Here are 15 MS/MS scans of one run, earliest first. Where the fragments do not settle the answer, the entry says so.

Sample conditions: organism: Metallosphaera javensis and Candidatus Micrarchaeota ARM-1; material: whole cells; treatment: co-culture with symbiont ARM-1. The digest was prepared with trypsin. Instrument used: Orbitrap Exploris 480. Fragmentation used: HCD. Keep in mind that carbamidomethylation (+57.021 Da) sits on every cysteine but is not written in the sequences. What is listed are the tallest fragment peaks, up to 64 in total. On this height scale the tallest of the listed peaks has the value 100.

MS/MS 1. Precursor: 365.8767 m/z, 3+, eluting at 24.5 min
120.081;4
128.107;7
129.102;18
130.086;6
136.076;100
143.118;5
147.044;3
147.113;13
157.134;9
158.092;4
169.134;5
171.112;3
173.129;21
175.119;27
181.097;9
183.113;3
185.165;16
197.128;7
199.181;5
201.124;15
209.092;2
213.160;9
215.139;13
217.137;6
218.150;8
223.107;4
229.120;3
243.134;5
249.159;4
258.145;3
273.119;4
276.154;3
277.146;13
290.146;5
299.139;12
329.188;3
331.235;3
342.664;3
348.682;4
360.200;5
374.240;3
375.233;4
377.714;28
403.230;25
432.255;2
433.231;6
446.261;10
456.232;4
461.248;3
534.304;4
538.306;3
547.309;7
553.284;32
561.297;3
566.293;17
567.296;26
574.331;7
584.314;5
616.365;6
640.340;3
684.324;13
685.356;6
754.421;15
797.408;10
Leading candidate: VAIGIHDLEK at M+1 (speculative, 15%); else YPYILDLAK (speculative, 15%)
Explained peaks (first sequence): y1-H2O at 129.10 | y1-NH3 at 130.09 | a2 at 143.12 | y1 at 147.11 | b2 at 171.11 | y2-H2O at 258.15 | y2 at 276.15 | y6²⁺ at 377.71 | y6 at 754.42

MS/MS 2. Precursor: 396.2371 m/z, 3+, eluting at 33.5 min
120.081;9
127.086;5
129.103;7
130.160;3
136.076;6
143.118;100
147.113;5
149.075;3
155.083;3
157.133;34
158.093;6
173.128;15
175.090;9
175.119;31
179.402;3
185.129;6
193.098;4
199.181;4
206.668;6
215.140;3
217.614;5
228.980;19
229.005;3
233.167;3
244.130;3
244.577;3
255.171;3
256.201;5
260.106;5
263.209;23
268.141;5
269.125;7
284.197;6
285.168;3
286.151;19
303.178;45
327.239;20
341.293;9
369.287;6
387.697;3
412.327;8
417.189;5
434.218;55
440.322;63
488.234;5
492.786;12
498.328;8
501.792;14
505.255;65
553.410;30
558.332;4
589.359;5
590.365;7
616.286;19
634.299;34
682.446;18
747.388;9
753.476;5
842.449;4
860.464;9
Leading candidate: AIK(me)IIEAMQR (good, 90%)
Explained peaks: a2 at 157.13 | y1-NH3 at 158.09 | y1 at 175.12 | b2 at 185.13 | y3²⁺ at 217.61 | internal IK(me) at 256.20 | internal MQ at 260.11 | y2-H2O at 285.17 | y2-NH3 at 286.15 | y2 at 303.18 | b3 at 327.24 | internal IK(me)I at 369.29 | a4 at 412.33 | y3-NH3 at 417.19 | y3 at 434.22 | b4 at 440.32 | y4-NH3 at 488.23 | y8-H2O²⁺ at 492.79 | internal K(me)IIE at 498.33 | y8²⁺ at 501.79 | y4 at 505.26 | b5 at 553.41 | y9²⁺ at 558.33 | y5-H2O at 616.29 | y5 at 634.30 | b6 at 682.45 | y6 at 747.39 | b7 at 753.48 | y7-H2O at 842.45 | y7 at 860.46

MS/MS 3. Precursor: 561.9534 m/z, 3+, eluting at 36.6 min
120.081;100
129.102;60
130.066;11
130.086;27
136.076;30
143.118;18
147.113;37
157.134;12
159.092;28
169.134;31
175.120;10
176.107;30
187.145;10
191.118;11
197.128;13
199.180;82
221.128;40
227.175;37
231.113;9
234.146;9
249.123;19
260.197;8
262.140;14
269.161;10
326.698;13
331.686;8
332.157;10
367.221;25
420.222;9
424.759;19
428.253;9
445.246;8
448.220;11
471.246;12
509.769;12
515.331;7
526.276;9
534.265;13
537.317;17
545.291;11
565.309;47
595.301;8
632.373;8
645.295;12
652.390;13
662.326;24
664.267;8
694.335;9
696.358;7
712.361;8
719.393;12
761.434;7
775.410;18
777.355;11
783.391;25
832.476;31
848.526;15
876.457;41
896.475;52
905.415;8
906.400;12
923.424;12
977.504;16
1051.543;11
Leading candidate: unassigned

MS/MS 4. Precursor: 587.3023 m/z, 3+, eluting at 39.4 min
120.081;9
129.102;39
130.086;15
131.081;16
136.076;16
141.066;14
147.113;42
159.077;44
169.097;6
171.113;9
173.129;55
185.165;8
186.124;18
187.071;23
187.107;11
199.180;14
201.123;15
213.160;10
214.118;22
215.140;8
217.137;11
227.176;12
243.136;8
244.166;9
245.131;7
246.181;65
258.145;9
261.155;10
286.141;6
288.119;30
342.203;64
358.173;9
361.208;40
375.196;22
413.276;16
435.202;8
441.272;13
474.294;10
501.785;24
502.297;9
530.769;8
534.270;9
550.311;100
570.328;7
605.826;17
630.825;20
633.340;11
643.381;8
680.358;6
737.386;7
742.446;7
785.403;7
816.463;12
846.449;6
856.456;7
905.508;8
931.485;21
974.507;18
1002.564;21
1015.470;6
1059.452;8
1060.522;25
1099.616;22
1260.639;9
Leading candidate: TGEMLEPPYVAK(me)DAPK (tentative, 50%); else TGEMLEPPYVAKD(me)APK (speculative, 35%)
Explained peaks (first sequence): y1-H2O at 129.10 | y1-NH3 at 130.09 | a2 at 131.08 | imm Y at 136.08 | b2-H2O at 141.07 | y1 at 147.11 | b2 at 159.08 | y2 at 244.17 | b3 at 288.12 | y9²⁺ at 501.79 | y10²⁺ at 550.31 | y11-H2O²⁺ at 605.83 | y6 at 643.38 | y7 at 742.45 | y8 at 905.51 | y9 at 1002.56 | y10 at 1099.62

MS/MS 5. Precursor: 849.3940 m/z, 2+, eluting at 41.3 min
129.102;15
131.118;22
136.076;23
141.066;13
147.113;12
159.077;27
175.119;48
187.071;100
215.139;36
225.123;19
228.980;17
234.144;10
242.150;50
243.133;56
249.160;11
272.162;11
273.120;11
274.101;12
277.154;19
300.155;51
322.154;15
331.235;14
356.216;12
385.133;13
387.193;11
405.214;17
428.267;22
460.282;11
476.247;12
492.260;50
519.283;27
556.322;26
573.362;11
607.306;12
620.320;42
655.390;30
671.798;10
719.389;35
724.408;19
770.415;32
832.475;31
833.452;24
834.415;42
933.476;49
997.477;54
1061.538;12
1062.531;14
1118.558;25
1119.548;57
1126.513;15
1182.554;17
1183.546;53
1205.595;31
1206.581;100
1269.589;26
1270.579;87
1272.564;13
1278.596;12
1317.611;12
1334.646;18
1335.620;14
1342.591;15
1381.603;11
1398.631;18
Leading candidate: GELQSGQ(deam)YDVQGLM(ox)R (firm, 98%)
Explained peaks: imm Y at 136.08 | a2 at 159.08 | y1 at 175.12 | b2 at 187.07 | a3 at 272.16 | internal QSG at 273.12 | b3 at 300.16 | y2 at 322.15 | y4 at 492.26 | y5-CH4SO at 556.32 | y5 at 620.32 | y6-CH4SO at 655.39 | y6 at 719.39 | y7-CH4SO at 770.42 | y7 at 834.42 | y8-CH4SO at 933.48 | y8 at 997.48 | y10-CH4SO at 1119.55 | y9 at 1126.51 | y10 at 1183.55 | y11-CH4SO at 1206.58 | y11 at 1270.58 | y12-NH3 at 1381.60 | y12 at 1398.63

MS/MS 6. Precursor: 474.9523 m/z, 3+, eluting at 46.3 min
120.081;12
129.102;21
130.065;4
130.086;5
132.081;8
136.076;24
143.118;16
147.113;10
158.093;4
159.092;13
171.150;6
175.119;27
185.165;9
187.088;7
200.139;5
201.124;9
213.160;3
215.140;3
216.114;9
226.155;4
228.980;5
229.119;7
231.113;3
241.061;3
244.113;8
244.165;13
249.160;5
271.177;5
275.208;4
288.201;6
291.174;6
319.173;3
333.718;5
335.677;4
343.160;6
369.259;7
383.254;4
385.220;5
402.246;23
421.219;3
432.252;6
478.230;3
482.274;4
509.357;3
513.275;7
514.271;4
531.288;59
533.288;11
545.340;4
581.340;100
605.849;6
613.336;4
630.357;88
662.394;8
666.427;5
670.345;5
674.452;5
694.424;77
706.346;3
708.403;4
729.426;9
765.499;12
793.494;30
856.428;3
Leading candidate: no confident match

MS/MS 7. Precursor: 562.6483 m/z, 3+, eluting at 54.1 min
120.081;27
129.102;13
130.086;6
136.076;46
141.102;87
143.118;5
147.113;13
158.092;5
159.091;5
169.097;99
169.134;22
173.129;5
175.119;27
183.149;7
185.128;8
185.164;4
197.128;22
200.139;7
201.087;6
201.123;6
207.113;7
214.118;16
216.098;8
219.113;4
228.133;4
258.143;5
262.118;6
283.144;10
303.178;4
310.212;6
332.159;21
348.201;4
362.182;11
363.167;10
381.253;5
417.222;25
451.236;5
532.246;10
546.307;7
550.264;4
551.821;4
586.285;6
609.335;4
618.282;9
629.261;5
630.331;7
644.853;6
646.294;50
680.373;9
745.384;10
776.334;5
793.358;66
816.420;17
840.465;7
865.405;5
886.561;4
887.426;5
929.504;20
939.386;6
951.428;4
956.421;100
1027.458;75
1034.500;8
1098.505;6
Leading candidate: VNIAADSELIK(me)EIEK (speculative, 25%); else VNIAADSELIKE(me)IEK (speculative, 10%)
Explained peaks (first sequence): y1-H2O at 129.10 | y1-NH3 at 130.09 | y1 at 147.11 | b2 at 214.12 | y2-H2O at 258.14 | y9²⁺ at 551.82 | y10²⁺ at 609.34 | y11²⁺ at 644.85 | y12²⁺ at 680.37 | y7 at 886.56

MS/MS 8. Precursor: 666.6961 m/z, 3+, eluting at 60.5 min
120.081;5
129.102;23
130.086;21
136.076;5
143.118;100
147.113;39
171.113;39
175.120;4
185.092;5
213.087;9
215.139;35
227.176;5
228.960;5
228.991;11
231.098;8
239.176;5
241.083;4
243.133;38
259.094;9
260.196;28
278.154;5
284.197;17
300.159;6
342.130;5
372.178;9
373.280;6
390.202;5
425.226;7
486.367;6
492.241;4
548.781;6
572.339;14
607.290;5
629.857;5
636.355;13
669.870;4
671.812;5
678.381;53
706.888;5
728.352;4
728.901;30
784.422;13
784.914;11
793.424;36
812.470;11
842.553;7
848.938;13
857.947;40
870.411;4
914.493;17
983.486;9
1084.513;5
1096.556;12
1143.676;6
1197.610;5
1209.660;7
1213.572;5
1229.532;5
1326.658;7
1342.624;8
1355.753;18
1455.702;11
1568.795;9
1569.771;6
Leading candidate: GILEETPDS(fo)VDKAELLLK (fair, 70%)
Explained peaks: y1-H2O at 129.10 | y1-NH3 at 130.09 | a2 at 143.12 | y1 at 147.11 | b2 at 171.11 | internal PD-CO at 185.09 | internal PD at 213.09 | internal LE-CO at 215.14 | internal IL at 227.18 | internal ET at 231.10 | internal EE-H2O at 241.08 | internal LE at 243.13 | internal EE at 259.09 | y2 at 260.20 | b3 at 284.20 | internal LEE at 372.18 | y3 at 373.28 | y4 at 486.37 | y10²⁺ at 572.34 | y11²⁺ at 629.86 | y12-NH3²⁺ at 669.87 | y12²⁺ at 678.38 | y13²⁺ at 728.90 | y14-H2O²⁺ at 784.42 | y14-NH3²⁺ at 784.91 | y14²⁺ at 793.42 | y15-H2O²⁺ at 848.94 | y15²⁺ at 857.95 | y16²⁺ at 914.49 | y10 at 1143.68 | y12 at 1355.75 | y14-NH3 at 1568.80

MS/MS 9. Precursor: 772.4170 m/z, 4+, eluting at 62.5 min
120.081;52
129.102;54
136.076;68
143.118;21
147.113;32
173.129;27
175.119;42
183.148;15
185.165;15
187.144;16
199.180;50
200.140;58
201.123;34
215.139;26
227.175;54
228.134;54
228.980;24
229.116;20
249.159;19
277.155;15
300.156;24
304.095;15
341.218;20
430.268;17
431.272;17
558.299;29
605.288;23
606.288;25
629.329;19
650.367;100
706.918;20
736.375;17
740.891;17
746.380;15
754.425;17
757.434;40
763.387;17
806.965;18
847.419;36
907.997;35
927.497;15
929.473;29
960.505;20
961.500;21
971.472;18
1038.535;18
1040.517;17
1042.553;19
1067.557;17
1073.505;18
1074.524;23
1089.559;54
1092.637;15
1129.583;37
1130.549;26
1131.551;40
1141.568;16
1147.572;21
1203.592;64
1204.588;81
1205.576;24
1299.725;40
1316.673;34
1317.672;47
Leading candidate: unassigned

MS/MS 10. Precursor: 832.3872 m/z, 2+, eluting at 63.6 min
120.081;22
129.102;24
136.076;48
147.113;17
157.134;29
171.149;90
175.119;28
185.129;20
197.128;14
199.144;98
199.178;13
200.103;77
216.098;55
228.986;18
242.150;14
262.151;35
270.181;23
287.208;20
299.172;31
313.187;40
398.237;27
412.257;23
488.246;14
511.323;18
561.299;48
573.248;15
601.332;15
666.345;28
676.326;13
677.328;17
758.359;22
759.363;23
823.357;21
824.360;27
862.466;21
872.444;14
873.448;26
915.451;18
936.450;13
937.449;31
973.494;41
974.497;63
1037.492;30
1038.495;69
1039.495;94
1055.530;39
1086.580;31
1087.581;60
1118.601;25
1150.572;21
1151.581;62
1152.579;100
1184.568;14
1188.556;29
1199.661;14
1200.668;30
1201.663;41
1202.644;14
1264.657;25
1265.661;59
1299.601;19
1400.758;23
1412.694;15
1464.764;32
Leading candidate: SQIM(ox)SWFLDEYTK (tentative, 45%)
Explained peaks: imm F at 120.08 | y1-H2O at 129.10 | imm Y at 136.08 | y1 at 147.11 | b2 at 216.10 | y7 at 915.45 | y9 at 1188.56

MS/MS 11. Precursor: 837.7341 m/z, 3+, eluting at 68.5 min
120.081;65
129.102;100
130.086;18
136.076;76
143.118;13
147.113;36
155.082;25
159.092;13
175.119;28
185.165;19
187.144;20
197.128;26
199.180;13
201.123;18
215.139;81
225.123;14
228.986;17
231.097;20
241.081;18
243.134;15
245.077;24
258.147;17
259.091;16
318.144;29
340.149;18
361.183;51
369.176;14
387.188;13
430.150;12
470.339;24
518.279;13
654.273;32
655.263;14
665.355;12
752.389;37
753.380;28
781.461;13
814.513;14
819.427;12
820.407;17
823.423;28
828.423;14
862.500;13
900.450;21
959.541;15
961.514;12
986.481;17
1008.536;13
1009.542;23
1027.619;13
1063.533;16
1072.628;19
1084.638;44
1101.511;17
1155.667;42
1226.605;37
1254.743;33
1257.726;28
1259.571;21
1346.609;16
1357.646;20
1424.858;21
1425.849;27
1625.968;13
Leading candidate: EEGIDKIFMVSGTDYASFIEEK at M+3 (firm, 99%)
Explained peaks: imm F at 120.08 | y1-H2O at 129.10 | y1-NH3 at 130.09 | imm Y at 136.08 | y1 at 147.11 | a2 at 231.10 | b2-H2O at 241.08 | y2-H2O at 258.15 | b2 at 259.09 | y3-H2O at 387.19 | y4 at 518.28 | y5 at 665.36 | y6 at 752.39 | y7 at 823.42 | y8 at 986.48 | b9 at 1063.53 | y9 at 1101.51 | y11 at 1259.57 | y12 at 1346.61

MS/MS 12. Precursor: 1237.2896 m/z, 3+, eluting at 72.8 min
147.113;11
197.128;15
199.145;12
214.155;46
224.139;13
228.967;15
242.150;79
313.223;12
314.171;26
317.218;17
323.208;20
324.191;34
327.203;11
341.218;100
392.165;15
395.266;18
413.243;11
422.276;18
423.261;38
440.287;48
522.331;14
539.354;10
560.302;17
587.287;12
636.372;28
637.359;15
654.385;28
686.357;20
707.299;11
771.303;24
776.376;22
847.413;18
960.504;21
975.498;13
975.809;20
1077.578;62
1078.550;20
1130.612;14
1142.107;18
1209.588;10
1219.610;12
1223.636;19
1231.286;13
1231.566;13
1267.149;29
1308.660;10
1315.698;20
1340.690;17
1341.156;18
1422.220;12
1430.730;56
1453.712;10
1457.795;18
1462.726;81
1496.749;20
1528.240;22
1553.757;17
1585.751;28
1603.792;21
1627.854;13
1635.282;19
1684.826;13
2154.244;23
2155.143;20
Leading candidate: QLVIVDM(ox)PFMSYEPSNEVAVKNAGILASEGADAVK at M+1 (tentative, 60%); else QLIVVDM(ox)PFMSYEPSNEVAVKNAGILASEGADAVK at M+1 (speculative, 5%)
Explained peaks (first sequence): y1 at 147.11 | a2 at 214.16 | b2-H2O at 224.14 | b2 at 242.15 | a3 at 313.22 | y3 at 317.22 | b3-H2O at 323.21 | b3-NH3 at 324.19 | b3 at 341.22 | internal M(ox)PF at 392.17 | y6 at 560.30 | y8 at 776.38 | y9 at 847.41 | y10 at 960.50 | y12 at 1130.61 | p-NH3³⁺ at 1231.29 | y14 at 1315.70 | b30²⁺ at 1603.79 | y32²⁺ at 1684.83

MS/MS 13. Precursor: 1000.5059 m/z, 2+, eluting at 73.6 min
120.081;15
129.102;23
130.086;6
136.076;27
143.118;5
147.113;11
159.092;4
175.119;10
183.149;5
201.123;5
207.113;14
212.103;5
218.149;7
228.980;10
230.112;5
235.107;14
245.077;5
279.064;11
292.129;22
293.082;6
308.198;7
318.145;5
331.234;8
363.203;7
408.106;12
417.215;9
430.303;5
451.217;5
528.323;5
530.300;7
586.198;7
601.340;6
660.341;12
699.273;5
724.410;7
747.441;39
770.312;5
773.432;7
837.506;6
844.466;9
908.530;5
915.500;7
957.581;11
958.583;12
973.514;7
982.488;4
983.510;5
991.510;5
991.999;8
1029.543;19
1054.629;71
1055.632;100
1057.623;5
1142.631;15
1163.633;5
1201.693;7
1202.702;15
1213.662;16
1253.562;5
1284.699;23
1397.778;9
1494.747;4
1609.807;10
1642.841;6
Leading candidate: AYGVDM(ox)EFLPLPGYVLAK at M+1 (good, 85%)
Explained peaks: imm F at 120.08 | y1-H2O at 129.10 | y1-NH3 at 130.09 | imm Y at 136.08 | y1 at 147.11 | y2-NH3 at 201.12 | a2 at 207.11 | y2 at 218.15 | b2 at 235.11 | b3 at 292.13 | internal PLP at 308.20 | internal PGY at 318.15 | y3 at 331.23 | internal PGYV at 417.22 | y4 at 430.30 | internal PGYVL at 530.30 | y7 at 747.44 | y9 at 957.58 | y9 13C at 958.58 | p-NH3²⁺ at 991.51

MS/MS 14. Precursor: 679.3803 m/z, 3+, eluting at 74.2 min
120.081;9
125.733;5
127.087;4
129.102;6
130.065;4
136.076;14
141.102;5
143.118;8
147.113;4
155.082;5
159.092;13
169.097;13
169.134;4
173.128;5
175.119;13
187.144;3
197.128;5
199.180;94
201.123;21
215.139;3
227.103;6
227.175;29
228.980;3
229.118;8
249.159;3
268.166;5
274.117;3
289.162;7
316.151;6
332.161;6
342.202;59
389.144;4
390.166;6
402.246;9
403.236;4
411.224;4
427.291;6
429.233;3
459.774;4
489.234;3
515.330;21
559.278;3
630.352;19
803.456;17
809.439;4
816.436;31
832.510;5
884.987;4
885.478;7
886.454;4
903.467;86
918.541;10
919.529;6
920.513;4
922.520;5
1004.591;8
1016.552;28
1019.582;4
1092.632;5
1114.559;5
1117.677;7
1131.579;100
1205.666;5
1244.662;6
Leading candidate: VPAYPEYVLTALASMK(me)LR (speculative, 35%)
Explained peaks: imm Y at 136.08 | a2 at 169.13 | y1 at 175.12 | b2 at 197.13 | b3 at 268.17 | y14²⁺ at 803.46 | y7 at 832.51 | y15²⁺ at 884.99 | y16²⁺ at 920.51 | y9 at 1004.59 | y10 at 1117.68

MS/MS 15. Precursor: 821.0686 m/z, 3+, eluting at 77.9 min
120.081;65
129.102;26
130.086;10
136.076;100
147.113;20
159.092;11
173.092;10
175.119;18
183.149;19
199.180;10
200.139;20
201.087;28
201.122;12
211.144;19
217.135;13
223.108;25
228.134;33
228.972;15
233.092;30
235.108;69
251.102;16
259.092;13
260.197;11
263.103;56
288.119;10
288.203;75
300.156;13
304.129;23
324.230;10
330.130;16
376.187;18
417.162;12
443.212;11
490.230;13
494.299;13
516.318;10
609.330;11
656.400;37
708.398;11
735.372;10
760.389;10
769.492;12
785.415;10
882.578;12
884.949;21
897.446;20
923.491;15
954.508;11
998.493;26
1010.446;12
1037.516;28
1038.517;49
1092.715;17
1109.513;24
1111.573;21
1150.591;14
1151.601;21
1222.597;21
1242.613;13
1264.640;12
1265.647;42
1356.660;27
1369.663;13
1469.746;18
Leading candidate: YSAEEIAEVINMLTHEDLDIR (firm, 99%)
Cleavage: one end was not made by the enzyme
Explained peaks: imm Y at 136.08 | y1 at 175.12 | a2 at 223.11 | b2-H2O at 233.09 | b2 at 251.10 | internal SAE at 288.12 | y2 at 288.20 | internal AEV at 300.16 | b3-H2O at 304.13 | internal AEE at 330.13 | internal SAEE at 417.16 | internal AEEI at 443.21 | y4 at 516.32 | y12²⁺ at 735.37 | y6 at 760.39 | y15²⁺ at 884.95 | y7 at 897.45 | y8 at 998.49 | y9 at 1111.57 | y10 at 1242.61 | y11 at 1356.66 | y12 at 1469.75